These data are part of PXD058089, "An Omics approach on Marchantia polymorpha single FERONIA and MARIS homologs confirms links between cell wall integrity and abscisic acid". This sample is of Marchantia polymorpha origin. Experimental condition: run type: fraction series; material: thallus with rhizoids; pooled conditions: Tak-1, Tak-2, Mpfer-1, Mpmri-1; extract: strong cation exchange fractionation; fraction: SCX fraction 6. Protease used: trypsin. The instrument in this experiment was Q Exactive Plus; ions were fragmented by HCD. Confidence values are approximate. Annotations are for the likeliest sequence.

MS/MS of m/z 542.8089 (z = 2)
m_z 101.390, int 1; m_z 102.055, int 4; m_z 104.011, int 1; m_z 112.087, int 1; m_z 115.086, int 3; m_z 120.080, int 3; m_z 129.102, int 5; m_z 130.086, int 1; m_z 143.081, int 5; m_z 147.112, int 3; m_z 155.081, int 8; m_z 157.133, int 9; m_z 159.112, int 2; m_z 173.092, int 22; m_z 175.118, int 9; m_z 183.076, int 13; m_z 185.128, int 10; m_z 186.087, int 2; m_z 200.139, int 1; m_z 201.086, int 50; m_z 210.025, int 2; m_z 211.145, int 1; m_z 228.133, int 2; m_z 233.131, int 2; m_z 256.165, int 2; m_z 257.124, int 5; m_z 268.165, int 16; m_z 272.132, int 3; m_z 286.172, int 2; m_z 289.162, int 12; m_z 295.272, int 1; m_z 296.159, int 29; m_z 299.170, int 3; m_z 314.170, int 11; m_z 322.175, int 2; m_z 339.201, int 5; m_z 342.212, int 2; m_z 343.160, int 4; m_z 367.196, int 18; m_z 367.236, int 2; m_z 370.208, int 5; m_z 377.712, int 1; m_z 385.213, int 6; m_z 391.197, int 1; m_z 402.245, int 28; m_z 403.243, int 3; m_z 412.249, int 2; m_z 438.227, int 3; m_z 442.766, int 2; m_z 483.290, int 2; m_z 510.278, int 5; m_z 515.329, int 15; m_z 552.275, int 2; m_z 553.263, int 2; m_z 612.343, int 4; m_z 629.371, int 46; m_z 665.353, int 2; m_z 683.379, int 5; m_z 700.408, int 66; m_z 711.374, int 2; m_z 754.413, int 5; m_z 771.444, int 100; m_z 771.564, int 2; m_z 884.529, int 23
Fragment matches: 175.12 -> y1 +R | 289.16 -> y2 +N | 402.25 -> y3 +I | 515.33 -> y4 +I | 629.37 -> y5 +N | 700.41 -> y6 +A | 771.44 -> y7 +A | 884.53 -> y8 +I | 442.77 -> y8^2 | 201.09 -> b2 +EA | 314.17 -> b3 +I | 272.13 -> y2-17 | 612.34 -> y5-17 | 754.41 -> y7-17 | 377.71 -> y7-17^2 | 183.08 -> b2-18 | 296.16 -> b3-18 | 367.20 -> b4-18 | 552.28 -> b6-18 | 553.26 -> b6-17 | 665.35 -> b7-18 | 102.06 -> a1 | 173.09 -> a2 | 286.17 -> a3 | 115.09 -> int AA-28 | 143.08 -> int AA | 157.13 -> int AI-28 | 185.13 -> int AI | 186.09 -> int AN | 200.14 -> int NI-28 | 228.13 -> int NI | 256.17 -> int AIA | 257.12 -> int AAN | 299.17 -> int ANI | 370.21 -> int IAAN | 112.09 -> immonium R-17
Call: EAIAANIINR
Assignment confidence: 0.99
Other contenders: none
Molecular formula: C46H81N15O15
Calculated monoisotopic mass: 1083.6037 Da
Cleavages seen: 8 of 9
Precursor neutral mass: 1083.603 Da
Residues the ladder does not order: E1-A2